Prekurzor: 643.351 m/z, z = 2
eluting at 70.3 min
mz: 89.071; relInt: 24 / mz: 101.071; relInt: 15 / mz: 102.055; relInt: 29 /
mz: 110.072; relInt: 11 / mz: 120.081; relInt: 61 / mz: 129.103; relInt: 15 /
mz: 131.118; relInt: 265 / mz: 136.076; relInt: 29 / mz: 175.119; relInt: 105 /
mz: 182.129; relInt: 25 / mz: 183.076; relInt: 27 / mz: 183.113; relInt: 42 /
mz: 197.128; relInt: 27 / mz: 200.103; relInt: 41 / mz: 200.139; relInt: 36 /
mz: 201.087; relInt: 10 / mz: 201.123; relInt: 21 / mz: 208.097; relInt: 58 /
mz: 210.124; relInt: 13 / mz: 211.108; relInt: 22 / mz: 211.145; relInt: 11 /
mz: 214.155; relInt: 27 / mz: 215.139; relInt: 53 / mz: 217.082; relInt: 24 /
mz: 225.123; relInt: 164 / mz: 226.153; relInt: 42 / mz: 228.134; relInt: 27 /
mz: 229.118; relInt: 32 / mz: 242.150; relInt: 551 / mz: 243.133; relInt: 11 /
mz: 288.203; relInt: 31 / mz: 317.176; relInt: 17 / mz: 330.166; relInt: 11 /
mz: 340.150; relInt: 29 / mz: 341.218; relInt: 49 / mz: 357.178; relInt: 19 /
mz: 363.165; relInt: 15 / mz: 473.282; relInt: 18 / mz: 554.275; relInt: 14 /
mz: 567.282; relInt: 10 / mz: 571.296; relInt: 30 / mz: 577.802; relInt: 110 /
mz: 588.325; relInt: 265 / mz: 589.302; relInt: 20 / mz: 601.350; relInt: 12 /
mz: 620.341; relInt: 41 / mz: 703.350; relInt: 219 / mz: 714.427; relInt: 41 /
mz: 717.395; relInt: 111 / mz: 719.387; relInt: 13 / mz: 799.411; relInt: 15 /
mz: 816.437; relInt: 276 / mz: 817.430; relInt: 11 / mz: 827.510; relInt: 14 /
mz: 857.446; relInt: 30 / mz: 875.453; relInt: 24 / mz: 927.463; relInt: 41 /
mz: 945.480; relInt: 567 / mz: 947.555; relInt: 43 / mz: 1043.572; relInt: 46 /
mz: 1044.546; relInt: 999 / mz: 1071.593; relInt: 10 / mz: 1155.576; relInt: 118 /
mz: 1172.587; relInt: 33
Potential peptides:
#1 IQVELDNWLR (0.99)
PTMs: none
Elemental formula: C58H92N16O17
Monoisotopic mass: 1284.6826 Da
Explained intensity: 75%
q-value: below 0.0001
Taxon: Sordaria macrospora
Precursor neutral mass: 1284.687 Da
Order not fixed by the main ion series: I1-Q2, N7-W8
Ions assigned: {"Imm-Q": 101.071, "Imm-E": 102.055, "y1": 175.119, "internal QV-CO": 200.139, "internal VE-CO": 201.123, "internal VE-H2O": 211.108, "a2": 214.155, "internal EL-CO": 215.139, "b2-NH3": 225.123, "internal QV": 228.134, "internal VE": 229.118, "b2": 242.150, "internal EL": 243.133, "y2": 288.203, "b3": 341.218, "internal QVE": 357.178, "y4-NH3": 571.296, "y9-H2O++": 577.802, "y4": 588.325, "y5": 703.350, "y6-NH3": 799.411, "y6": 816.437, "y7-H2O": 927.463, "y7": 945.480, "y8": 1044.546, "y9-NH3": 1155.576}

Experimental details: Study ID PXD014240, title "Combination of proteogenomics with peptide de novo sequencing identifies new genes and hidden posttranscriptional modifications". The sample was obtained from Sordaria macrospora. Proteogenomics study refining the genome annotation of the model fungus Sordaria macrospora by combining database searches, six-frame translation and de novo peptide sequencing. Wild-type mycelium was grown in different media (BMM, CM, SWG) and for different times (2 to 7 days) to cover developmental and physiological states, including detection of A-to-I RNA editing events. Conditions of this sample: strain: R19027 (wild type); genotype: wild type; genome: PRJNA391581; material: mycelium; time: 7 days; medium: BMM liquid medium; method: trypsin digestion, pH 8. Digestion: trypsin.